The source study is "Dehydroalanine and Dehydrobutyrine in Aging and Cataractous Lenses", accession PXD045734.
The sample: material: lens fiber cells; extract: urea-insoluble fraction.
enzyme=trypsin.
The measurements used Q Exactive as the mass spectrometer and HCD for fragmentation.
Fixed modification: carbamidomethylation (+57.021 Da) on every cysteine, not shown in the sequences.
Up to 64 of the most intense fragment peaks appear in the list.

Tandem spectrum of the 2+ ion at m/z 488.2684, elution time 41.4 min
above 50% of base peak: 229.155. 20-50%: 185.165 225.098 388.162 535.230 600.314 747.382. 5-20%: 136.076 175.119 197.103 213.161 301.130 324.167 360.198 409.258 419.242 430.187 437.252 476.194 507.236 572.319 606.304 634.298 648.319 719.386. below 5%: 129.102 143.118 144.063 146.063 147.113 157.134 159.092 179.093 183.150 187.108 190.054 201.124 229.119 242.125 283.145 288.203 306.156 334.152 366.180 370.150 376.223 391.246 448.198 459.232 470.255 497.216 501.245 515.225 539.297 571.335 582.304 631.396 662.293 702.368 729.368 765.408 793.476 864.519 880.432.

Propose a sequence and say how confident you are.
  IVSHYFPL [0.90]

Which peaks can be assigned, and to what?
229.16 [y(2)], 376.22 [y(3)], 213.16 [b(2)], 437.25 [b(4)], 600.31 [b(5)], 747.38 [b(6)], 419.24 [b(4)-H2O], 582.30 [b(5)-H2O], 729.37 [b(6)-H2O], 185.17 [a(2)], 409.26 [a(4)], 572.32 [a(5)], 719.39 [a(6)], 187.11 [int. VS], 197.10 [int. SH-CO], 225.10 [int. SH], 301.13 [int. HY], 306.16 [int. VSH-H2O], 324.17 [int. VSH], 370.15 [int. SHY-H2O], 388.16 [int. SHY], 448.20 [int. HYF], 535.23 [int. SHYF], 136.08 [imm Y]

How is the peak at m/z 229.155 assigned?
For m/z 229.155, the assignment is y(2): the last 2 residues (PL), charge 1+.

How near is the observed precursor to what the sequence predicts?
Theoretical m/z 488.2686; mass error -0.3 ppm.

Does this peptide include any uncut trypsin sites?
No site was missed.